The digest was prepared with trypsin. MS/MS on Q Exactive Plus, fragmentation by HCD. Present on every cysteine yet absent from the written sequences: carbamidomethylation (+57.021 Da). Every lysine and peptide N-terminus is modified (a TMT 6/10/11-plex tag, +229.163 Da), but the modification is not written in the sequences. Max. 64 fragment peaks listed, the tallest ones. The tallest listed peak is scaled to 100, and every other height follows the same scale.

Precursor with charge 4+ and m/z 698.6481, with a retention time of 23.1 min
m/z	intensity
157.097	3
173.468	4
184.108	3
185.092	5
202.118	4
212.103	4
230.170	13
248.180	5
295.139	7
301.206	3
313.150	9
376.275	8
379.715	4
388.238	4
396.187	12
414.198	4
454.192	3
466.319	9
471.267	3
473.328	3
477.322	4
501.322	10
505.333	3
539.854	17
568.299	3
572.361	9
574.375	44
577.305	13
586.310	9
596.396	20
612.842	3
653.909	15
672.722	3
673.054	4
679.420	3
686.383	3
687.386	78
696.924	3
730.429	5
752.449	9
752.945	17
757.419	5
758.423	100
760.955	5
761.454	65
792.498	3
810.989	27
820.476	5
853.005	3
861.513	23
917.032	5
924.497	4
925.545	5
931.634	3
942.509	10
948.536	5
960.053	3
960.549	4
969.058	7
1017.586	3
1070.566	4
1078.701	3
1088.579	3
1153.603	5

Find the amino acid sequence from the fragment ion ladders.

The precursor appears at m/z 698.6481 with charge 4+; its neutral mass is 2790.563 Da.

For the y series, read from the C-terminus and start from water plus a proton (19.018):
y1 376.275: +357.257 = K(+229.16)
y2 477.322: +101.047 = T
y3 574.375: +97.053 = P
y4 931.634: +357.259 = K(+229.16)
y5 1078.701: +147.067 = F
Final y -> MH+: 1712.87 = a gap (residues unknown)

In the b series, reading runs from the N-terminus and begins at a proton (1.007):
b1 301.206: +300.199 = A with the terminal +229.16
b2 388.238: +87.032 = S
b3 501.322: +113.084 = L/I
b4 572.361: +71.039 = A
b5 687.386: +115.025 = D
b6 758.423: +71.037 = A
b8 942.509: +184.086 = a gap that fits P + S (order open)
b9 1070.566: +128.057 = Q

Given the precursor mass, the b ion at 1070.566 and the y ion at 1078.701 break bonds that are 643.31 apart: a gap (residues unknown)

These singly charged ions give only part of the sequence: ASLADA{184.086}Q{643.31}FKPTK. I and L are not distinguished.

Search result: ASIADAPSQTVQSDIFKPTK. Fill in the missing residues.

- PS: calculated 184.085, observed 184.086
- TVQSDI: calculated 643.318, observed 643.31
Its calculated mass is 2790.574 Da, and the precursor gives 2790.563.

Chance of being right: 99%
Explained peaks: {"157.097": "PS-CO internal", "185.092": "PS internal", "230.170": "whole tag", "295.139": "PSQ-H2O internal", "301.206": "b1", "313.150": "PSQ internal", "376.275": "y1", "388.238": "b2", "414.198": "PSQT internal", "466.319": "y4++", "473.328": "a3", "477.322": "y2", "501.322": "b3", "505.333": "FK internal", "539.854": "y5++", "572.361": "b4", "574.375": "y3", "596.396": "y6++", "653.909": "y7++", "687.386": "b5", "730.429": "a6", "752.449": "y9-H2O++", "752.945": "y9-NH3++", "758.423": "b6", "761.454": "y9++", "810.989": "y10++", "853.005": "y11-NH3++", "861.513": "y11++", "917.032": "y12-NH3++", "924.497": "b8-H2O", "925.545": "y12++", "931.634": "y4", "942.509": "b8", "960.053": "y13-H2O++", "960.549": "y13-NH3++", "969.058": "y13++", "1017.586": "y14++", "1070.566": "b9", "1078.701": "y5", "1153.603": "b10-H2O"}